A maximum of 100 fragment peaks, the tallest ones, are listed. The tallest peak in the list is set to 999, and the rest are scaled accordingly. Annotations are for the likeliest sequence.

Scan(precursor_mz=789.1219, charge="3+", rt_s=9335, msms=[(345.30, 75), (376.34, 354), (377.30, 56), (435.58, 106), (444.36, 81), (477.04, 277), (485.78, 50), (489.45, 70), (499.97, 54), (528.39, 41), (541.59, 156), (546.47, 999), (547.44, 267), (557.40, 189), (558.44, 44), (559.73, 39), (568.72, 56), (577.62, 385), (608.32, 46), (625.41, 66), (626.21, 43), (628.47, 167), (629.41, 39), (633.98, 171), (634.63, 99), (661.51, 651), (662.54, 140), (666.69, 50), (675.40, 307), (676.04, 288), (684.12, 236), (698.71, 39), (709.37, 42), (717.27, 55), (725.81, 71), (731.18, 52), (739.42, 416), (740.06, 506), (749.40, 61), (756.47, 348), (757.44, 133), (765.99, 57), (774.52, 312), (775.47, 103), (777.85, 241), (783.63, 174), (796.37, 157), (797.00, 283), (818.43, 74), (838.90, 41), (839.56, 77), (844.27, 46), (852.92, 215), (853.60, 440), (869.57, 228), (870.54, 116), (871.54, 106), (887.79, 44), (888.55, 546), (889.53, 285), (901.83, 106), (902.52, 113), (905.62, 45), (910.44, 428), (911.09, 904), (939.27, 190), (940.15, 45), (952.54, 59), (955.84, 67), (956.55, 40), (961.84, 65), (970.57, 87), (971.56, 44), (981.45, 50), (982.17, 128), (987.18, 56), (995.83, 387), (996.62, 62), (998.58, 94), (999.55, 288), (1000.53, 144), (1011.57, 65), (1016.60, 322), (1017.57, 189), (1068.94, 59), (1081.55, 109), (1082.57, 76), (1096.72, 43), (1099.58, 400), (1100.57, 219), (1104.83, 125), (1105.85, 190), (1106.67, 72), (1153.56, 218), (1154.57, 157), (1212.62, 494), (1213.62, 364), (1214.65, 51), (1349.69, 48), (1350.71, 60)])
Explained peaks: b1 (345.30), y1 (376.34), y1 iso1 (377.30), b2 (444.36), y2 (489.45), y3-H2O (528.39), y3 (546.47), y3 iso1 (547.44), b3 (557.40), b3 iso1 (558.44), y8++ (577.62), b4 (628.47), b4 iso1 (629.41), y9++ (633.98), y4 (661.51), y4 iso1 (662.54), b10++ (675.40), b11++ (739.42), b5 (756.47), y5 (774.52), y5 iso1 (775.47), b13++ (852.92), b6 (869.57), y6 (888.55), y6 iso1 (889.53), b14++ (910.44), b15++ (939.27), b7 (970.57), b7 iso1 (971.56), b16++ (995.83), y7-H2O (998.58), y7-NH3 (999.55), y7-NH3 iso1 (1000.53), y7 (1016.60), y7 iso1 (1017.57), b8 (1099.58), b8 iso1 (1100.57), y8 (1153.56), y8 iso1 (1154.57), b9 (1212.62), b9 iso1 (1213.62), b10 (1349.69)
Proposed sequence: (tmt)-DVLAQITELHQNLDGLK(tmt), probability 99%
Chemical formula: C99[13C]8H179N25[15N]2O32; Explained intensity: 60%; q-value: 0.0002; Protein match: Laminin subunit alpha-2 (LAMA2, P24043); Precursor neutral mass: 2364.344 Da; Residues whose order the peaks leave open: none

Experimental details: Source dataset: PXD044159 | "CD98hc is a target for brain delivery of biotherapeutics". Sampled organism(s): Homo sapiens. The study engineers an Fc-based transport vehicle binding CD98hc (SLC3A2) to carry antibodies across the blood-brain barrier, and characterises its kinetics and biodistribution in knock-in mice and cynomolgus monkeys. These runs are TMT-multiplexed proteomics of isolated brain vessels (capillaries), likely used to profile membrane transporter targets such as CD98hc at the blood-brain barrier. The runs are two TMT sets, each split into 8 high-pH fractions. Enzyme: trypsin. Acquisition: CID on Orbitrap Fusion. Low-resolution MS/MS; allow 0.5 m/z on fragment masses.